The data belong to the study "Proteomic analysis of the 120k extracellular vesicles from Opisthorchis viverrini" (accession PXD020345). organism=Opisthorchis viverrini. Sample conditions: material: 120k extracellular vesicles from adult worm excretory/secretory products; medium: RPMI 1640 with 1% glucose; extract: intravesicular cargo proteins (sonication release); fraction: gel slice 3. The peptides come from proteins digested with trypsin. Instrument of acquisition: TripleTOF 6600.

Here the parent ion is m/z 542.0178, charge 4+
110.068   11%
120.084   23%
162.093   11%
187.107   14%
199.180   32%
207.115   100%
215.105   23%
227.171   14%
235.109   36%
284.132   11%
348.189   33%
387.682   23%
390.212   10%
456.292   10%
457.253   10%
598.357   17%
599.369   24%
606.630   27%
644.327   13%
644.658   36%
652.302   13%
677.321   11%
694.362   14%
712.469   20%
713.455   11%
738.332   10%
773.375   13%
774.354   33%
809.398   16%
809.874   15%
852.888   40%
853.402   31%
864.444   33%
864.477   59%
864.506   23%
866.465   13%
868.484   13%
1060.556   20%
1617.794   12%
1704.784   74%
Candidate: SFLLSADQAHALHPSYHDR
How sure: probable, 90%
PTMs: none | Calculated mass: 2164.0450 Da | Bond coverage: 7 of 18 | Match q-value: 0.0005 | Residues whose order the peaks leave open: S1-F2, A6-Q8, A9-H13, S15-R19
Interpreted peaks:
  207.115 a2+
  235.109 b2+
  348.189 b3+
  387.682 y6++
  606.630 y16+++
  644.327 y17+++
  652.302 y11++
  677.321 y5+
  774.354 y6+
  809.398 y14++
  852.888 y15++
  853.402 y15++ iso1
  1617.794 y14+
  1704.784 y15+